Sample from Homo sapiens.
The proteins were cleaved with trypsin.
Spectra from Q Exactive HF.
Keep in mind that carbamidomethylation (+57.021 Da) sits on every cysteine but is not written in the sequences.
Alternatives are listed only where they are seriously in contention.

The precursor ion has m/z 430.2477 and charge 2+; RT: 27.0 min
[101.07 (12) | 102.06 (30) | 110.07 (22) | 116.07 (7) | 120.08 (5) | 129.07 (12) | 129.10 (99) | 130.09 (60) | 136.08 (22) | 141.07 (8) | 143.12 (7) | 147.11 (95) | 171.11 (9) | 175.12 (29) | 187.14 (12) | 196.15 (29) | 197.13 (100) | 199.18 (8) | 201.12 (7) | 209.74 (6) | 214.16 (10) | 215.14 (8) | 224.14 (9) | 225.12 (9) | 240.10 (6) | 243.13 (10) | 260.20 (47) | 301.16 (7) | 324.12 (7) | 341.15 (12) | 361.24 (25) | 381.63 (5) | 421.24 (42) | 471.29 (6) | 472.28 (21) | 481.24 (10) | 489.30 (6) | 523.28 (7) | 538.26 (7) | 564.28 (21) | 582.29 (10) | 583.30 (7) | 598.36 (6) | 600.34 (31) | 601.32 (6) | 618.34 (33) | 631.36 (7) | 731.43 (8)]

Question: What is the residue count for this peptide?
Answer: Its length is 7 residues.

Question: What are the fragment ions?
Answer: 147.11 -> y1 +K, 260.20 -> y2 +L, 361.24 -> y3 +T, 489.30 -> y4 +Q, 618.34 -> y5 +E, 731.43 -> y6 +L, 129.10 -> y1-H2O, 130.09 -> y1-NH3, 471.29 -> y4-H2O, 472.28 -> y4-NH3, 600.34 -> y5-H2O, 601.32 -> y5-NH3, 301.16 -> y5-NH3++, 224.14 -> b2-H2O, 225.12 -> b2-NH3, 481.24 -> b4-H2O, 582.29 -> b5-H2O, 101.07 -> a1, 214.16 -> a2, 421.24 -> p-H2O++, 187.14 -> TL-CO internal, 197.13 -> TL-H2O internal, 215.14 -> TL internal, 243.13 -> LE internal, 102.06 -> imm. E

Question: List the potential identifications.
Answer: QLEQTLK - firm

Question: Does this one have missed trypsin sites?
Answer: No missed sites.

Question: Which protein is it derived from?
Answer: Arfaptin-1 (ARFIP1, P53367), residues 347 to 353.

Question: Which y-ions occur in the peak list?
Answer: y1, y2, y3, y4, y5 and y6.